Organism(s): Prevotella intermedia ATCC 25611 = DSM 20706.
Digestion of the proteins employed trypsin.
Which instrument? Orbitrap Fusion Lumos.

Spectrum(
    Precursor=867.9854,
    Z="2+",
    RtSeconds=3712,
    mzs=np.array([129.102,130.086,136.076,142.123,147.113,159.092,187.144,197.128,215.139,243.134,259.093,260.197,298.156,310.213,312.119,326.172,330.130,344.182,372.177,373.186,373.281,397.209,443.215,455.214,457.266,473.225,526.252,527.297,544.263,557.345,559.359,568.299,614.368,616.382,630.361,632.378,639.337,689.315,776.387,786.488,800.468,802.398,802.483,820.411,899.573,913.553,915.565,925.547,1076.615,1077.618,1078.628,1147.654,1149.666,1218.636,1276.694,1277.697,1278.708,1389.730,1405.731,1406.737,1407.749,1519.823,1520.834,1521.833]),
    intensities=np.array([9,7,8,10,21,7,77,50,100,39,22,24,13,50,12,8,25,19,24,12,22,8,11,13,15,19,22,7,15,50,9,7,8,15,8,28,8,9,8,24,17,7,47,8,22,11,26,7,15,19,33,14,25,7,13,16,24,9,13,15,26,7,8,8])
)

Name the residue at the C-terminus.
The residue is lysine (K).

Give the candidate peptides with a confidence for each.
ITVEETYLGIGWLLK - strong, 95% or ITEVETYLGIGWLLK - very weak, 5%
Two adjacent residues could be the other way round.

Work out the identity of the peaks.
m/z 129.102: y(1)-H2O
m/z 130.086: y(1)-NH3
m/z 136.076: imm Y
m/z 147.113: y(1)
m/z 159.092: imm W
m/z 187.144: a(2)
m/z 197.128: b(2)-H2O
m/z 215.139: b(2)
m/z 260.197: y(2)
m/z 373.281: y(3)
m/z 559.359: y(4)
m/z 616.382: y(5)
m/z 786.488: y(7)
m/z 899.573: y(8)
m/z 1520.834: y(13)
m/z 1521.833: y(13) iso1

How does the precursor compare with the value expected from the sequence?
By calculation the m/z is 867.9875, which means an error of -2.4 ppm.

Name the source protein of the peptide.
Winged helix-turn-helix domain-containing protein (D2S45_08885, A0A3R8G6V6), residues 65 to 79; the same sequence is also encoded elsewhere (other genes: 4).

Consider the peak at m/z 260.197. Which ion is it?
The peak at m/z 260.197 belongs to y(2), i.e. the last 2 residues (LK), charge 1+.